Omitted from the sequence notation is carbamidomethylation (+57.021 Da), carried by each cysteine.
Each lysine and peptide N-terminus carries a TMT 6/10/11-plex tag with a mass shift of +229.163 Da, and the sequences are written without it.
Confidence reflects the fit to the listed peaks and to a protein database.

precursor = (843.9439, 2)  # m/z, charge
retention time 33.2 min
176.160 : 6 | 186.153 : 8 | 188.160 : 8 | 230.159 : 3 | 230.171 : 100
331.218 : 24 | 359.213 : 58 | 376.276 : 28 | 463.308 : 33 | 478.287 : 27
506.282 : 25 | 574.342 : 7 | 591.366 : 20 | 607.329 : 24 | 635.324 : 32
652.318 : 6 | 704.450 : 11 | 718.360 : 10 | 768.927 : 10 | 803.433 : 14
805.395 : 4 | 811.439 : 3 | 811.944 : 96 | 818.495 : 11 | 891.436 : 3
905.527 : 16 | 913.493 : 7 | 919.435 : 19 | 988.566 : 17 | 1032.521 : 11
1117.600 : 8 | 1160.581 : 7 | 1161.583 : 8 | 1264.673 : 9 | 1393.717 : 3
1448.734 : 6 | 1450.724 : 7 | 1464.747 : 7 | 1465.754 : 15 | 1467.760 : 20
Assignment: EFEM[+15.9949]SNLQSK - 99%
Calculated monoisotopic mass: 1685.8700 Da
Share of listed intensity explained: 83%
Backbone bonds with an ion: 9 of 9
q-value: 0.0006
Precursor neutral mass: 1685.873 Da
Order not shown by the fragments: none
Explained peaks:
176.160 : 6 "?" | 186.153 : 8 "?" | 188.160 : 8 "?" | 230.159 : 3 "?" | 230.171 : 100 "whole tag"
331.218 : 24 "a1+" | 359.213 : 58 "b1+" | 376.276 : 28 "y1+" | 463.308 : 33 "y2+" | 478.287 : 27 "a2+"
506.282 : 25 "b2+" | 574.342 : 7 "y3-NH3+" | 591.366 : 20 "y3+" | 607.329 : 24 "a3+" | 635.324 : 32 "b3+"
652.318 : 6 "?" | 704.450 : 11 "y4+" | 718.360 : 10 "b4-CH4SO+" | 768.927 : 10 "?" | 803.433 : 14 "?"
805.395 : 4 "b5-CH4SO+" | 811.439 : 3 "?" | 811.944 : 96 "precursor-CH4SO++" | 818.495 : 11 "y5+" | 891.436 : 3 "?"
905.527 : 16 "y6+" | 913.493 : 7 "?" | 919.435 : 19 "b6-CH4SO+" | 988.566 : 17 "y7-CH4SO+" | 1032.521 : 11 "b7-CH4SO+"
1117.600 : 8 "y8-CH4SO+" | 1160.581 : 7 "b8-CH4SO+" | 1161.583 : 8 "b8-CH4SO+ 13C" | 1264.673 : 9 "y9-CH4SO+" | 1393.717 : 3 "?"
1448.734 : 6 "?" | 1450.724 : 7 "?" | 1464.747 : 7 "?" | 1465.754 : 15 "?" | 1467.760 : 20 "?"

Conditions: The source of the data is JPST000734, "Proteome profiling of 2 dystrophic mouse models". Organism: Mus musculus. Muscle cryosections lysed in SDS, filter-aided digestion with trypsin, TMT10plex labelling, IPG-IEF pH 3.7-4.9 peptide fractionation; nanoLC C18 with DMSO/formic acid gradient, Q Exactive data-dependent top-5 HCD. Experimental condition: strain: C57BL/6 background; material: tibialis anterior muscle; health: mixed: healthy and Duchenne muscular dystrophy models; time: 80 weeks of age; multiplexed genotypes: wild type, mdx, mdx52 (3 mice each); fraction: IEF fraction 44. Peptides were produced with trypsin as the protease. Note that the data were acquired on Q Exactive with HCD fragmentation.